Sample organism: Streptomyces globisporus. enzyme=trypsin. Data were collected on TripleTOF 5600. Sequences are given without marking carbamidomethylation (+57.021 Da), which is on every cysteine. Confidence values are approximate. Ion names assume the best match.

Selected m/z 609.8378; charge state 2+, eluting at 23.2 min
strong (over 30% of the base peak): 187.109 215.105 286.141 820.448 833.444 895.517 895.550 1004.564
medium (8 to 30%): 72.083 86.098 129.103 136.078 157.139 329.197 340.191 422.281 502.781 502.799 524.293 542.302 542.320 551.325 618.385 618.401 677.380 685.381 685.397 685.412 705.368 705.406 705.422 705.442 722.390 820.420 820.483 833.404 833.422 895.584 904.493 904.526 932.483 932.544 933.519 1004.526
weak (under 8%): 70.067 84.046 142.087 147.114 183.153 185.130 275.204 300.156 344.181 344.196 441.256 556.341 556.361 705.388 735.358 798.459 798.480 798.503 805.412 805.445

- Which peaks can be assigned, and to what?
  147.11 is y(1) +K | 275.20 is y(2) +K | 422.28 is y(3) +F | 618.40 is y(5) +PV | 705.42 is y(6) +S | 820.45 is y(7) +D | 1004.56 is y(9) +AL | 502.80 is y(9) 2+ | 215.11 is b(2) +DV | 286.14 is b(3) +A | 129.10 is y(1)-H2O | 187.11 is a(2) | 300.16 is int. ALD | 344.20 is int. PVF | 70.07 is imm P | 72.08 is imm V | 86.10 is imm L/I

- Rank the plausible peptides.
  DVALDSPVFKK [99%]
Apparently also in the isolation window: RVGGATYQVPIEVKPGR [z=3] - 329.20 is y(3) | 441.26 is b(5) | 556.36 is y(5) | 705.37 is b(7)